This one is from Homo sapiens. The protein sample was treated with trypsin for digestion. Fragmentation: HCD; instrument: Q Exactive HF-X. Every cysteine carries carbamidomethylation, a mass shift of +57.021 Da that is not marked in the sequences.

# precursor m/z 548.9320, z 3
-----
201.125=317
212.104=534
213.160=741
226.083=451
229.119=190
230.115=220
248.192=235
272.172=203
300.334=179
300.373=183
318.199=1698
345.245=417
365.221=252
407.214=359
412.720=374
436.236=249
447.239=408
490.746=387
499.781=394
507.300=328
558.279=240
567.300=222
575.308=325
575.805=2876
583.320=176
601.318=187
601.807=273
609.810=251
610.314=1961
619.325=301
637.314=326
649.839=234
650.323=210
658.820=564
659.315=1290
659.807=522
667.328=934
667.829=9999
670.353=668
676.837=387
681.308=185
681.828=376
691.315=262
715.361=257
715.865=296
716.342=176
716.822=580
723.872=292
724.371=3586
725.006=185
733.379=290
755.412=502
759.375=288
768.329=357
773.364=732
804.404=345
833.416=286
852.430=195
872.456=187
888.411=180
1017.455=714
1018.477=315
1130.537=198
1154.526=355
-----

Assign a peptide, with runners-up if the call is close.
VLDS[Phospho]PSR[Label:13C(6)]LDEEHR[Label:13C(6)]
Reliability: 99%

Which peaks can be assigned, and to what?
667.829 y11-H3PO4^2; 724.371 y12-H3PO4^2; 575.805 y9^2; 610.314 y10-H3PO4^2; 318.199 y2; 659.315 y10^2; 213.160 b2; 773.364 y12^2; 716.822 y11^2; 447.239 y3; 804.404 y6; 201.125 internal LD-CO; 691.315 y5; 558.279 y4-H2O; 567.300 y9-NH3^2; 229.119 internal LD

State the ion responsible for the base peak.
The ion y11-H3PO4^2 accounts for m/z 667.829: the last 11 residues (DSPSRLDEEHR), charge 2+ after loss of phosphoric acid.

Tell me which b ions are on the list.
b2.

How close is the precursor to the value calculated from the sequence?
The expected m/z is 548.9309, making the error +2.1 ppm.

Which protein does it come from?
Dystrobrevin beta (DTNB, O60941), residues 391 to 403.